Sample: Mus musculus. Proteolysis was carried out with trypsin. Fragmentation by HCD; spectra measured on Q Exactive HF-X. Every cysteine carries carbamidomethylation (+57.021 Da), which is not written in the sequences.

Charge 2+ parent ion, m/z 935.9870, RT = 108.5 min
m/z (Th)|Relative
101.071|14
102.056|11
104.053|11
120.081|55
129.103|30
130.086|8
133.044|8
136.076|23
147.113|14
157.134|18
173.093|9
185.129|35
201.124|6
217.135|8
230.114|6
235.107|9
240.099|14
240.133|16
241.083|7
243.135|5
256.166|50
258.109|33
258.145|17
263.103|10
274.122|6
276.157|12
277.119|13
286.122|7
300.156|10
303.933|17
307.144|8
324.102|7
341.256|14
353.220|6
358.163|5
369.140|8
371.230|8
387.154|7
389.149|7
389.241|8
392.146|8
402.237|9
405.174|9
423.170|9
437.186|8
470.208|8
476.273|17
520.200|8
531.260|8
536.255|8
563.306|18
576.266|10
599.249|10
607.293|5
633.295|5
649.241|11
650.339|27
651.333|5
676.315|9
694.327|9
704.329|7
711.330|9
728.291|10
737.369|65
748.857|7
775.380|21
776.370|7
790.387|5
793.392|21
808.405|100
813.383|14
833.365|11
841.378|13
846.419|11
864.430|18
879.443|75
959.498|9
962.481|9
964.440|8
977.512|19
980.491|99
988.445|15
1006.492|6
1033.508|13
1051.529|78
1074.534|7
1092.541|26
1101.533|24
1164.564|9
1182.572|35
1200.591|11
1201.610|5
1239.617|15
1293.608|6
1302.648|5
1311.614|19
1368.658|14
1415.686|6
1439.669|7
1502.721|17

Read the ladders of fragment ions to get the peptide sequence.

Precursor (2+) at m/z 935.9870: neutral mass 1869.959 Da.

With water plus a proton (19.018) as the starting point, the y ladder from the C-terminus reads:
y1 147.113: +128.095 = K
y2 307.144: +160.031 = C(+57.02)
y3 470.208: +163.064 = Y
y4 599.249: +129.041 = E
y5 728.291: +129.042 = E
y6 841.378: +113.087 = L/I
y7 988.445: +147.067 = F
y8 1101.533: +113.088 = L/I
y9 1200.591: +99.058 = V
y11 1415.686: +215.095 = possibly N + T, or Q + S (order not shown)
y12 1502.721: +87.035 = S
How far from the last y ion to MH+? 368.25 = a gap (residues unknown)

b series read N-terminus first; origin at a proton (1.007):
b2 185.129: +184.122 = possibly A + L/I (order not shown)
b3 256.166: +71.037 = A

Joining the ladders at b 256.166 and y 1502.721: 113.09 = L/I

Together the steps give {184.122}ALS{215.095}VLFLEEYCK, with each open stretch written as its mass. L is written for L/I.

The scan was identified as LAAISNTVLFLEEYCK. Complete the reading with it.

184.122 = LA (calculated 184.121)
215.095 = NT (calculated 215.091)
Its calculated mass is 1869.955 Da, and the precursor gives 1869.959.

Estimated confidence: 99%
Annotation: y1 = 147.113 | y2 = 307.144 | y3 = 470.208 | y4 = 599.249 | y5 = 728.291 | y6 = 841.378 | y7 = 988.445 | y8 = 1101.533 | y9 = 1200.591 | y10^2 = 651.333 | y11 = 1415.686 | y12 = 1502.721 | y13^2 = 808.405 | y15^2 = 879.443 | b2 = 185.129 | b3 = 256.166 | y1-18 = 129.103 | y1-17 = 130.086 | a2 = 157.134 | imm E = 102.056 | imm F = 120.081 | imm C(cam) = 133.044 | imm Y = 136.076
Looks chimeric with: EKLCYVALDFEQEMATAASSSSLEK (3+, m/z 936.44): b2 = 258.145 | y2 = 276.157 | b3 = 371.230 | y3 = 389.241 | y4 = 476.273 | b4 = 531.260 | y5 = 563.306 | y6 = 650.339 | b5 = 694.327 | y7 = 737.369 | b6 = 793.392 | b7 = 864.430 | b8 = 977.512 | y10 = 980.491 | y11 = 1051.529 | b9 = 1092.541 | y12 = 1182.572 | y13 = 1311.614 | b11 = 1368.658 | y14 = 1439.669